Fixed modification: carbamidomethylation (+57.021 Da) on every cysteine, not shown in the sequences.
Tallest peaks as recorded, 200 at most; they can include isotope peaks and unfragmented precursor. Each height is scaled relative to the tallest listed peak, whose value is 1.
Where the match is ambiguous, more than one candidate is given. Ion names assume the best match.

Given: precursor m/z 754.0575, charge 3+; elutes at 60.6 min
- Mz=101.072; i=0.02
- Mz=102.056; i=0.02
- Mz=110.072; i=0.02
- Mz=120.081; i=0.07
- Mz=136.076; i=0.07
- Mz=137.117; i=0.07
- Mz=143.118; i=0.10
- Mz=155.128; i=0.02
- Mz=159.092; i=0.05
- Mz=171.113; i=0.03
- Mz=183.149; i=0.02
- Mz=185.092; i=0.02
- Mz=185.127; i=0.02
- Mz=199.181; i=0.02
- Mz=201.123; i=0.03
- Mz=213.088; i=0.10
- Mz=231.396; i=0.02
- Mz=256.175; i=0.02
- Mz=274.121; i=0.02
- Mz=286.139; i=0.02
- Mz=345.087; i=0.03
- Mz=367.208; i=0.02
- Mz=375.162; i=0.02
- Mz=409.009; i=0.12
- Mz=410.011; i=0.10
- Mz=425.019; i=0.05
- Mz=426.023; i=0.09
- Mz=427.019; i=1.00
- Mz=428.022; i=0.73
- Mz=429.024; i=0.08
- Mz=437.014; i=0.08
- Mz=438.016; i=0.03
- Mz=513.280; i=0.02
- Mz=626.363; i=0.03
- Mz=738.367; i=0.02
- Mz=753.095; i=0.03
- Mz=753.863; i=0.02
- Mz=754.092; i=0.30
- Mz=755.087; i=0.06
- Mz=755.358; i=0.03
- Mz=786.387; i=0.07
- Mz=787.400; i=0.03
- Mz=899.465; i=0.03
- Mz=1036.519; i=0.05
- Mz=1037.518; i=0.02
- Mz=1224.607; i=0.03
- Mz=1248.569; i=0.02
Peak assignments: 155.128 (y1 +K(+8.01)), 256.175 (y2 +T), 513.280 (y4 +QE), 626.363 (y5 +L), 786.387 (y6 +C), 899.465 (y7 +L), 171.113 (b2 +GL), 286.139 (b3 +D), 1036.519 (b9), 137.117 (y1-H2O), 367.208 (y3-H2O), 143.118 (a2), 101.072 (immonium Q), 102.056 (immonium E), 159.092 (immonium W), 1037.518 (b9 13C)
Proposed peptide: GLDWVK(+8.01)EEAPDILCLQETK(+8.01) (confidence 99%)
Modifications: a heavy SILAC label on K6 and a heavy SILAC label on K19
Mass error: +3.5 ppm
Cleavages seen: 9 of 18
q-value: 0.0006
Observed mass: 2259.151 Da
Residues whose order the peaks leave open: G1-L2, W4-A9, P10-I12, Q16-E17

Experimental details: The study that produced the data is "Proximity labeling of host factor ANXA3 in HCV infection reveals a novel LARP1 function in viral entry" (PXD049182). Recorded for this sample: organism: Homo sapiens; hepatitis C virus; strain: Huh7.5; material: cell lysate streptavidin pull-down; extract: biotinylated proteins, streptavidin enrichment, in-gel trypsin digest. The protease here was trypsin. Mass spectrometer Q Exactive, fragmentation HCD.